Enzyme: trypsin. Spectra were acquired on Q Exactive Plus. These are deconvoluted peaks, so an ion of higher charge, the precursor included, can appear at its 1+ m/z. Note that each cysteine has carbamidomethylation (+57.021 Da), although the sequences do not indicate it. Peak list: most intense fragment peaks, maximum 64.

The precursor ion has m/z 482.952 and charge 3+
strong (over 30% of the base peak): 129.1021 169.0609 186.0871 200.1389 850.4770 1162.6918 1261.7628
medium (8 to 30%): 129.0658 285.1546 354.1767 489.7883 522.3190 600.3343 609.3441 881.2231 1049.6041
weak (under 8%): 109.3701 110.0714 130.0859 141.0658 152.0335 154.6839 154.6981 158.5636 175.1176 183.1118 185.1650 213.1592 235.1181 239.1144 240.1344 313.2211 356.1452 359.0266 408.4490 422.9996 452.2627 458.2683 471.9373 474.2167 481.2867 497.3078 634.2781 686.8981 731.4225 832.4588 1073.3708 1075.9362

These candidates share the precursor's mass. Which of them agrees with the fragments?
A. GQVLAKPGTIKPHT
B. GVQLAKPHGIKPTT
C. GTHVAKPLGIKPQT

Result: A, GQVLAKPGTIKPHT.

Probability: 0.99
Fragment annotation: 110.0714 (imm H); 129.0658 (y2^2+); 169.0609 (b2-NH3); 185.1650 (int VL-CO); 186.0871 (b2); 200.1389 (int AK); 213.1592 (int VL); 235.1181 (int PH); 239.1144 (y2-H2O); 285.1546 (b3); 313.2211 (int LAK); 354.1767 (y3); 489.7883 (y9^2+); 497.3078 (int PGTIK); 686.8981 (y13-NH3^2+); 832.4588 (y8-H2O); 850.4770 (y8); 1049.6041 (y10); 1162.6918 (y11); 1261.7628 (y12)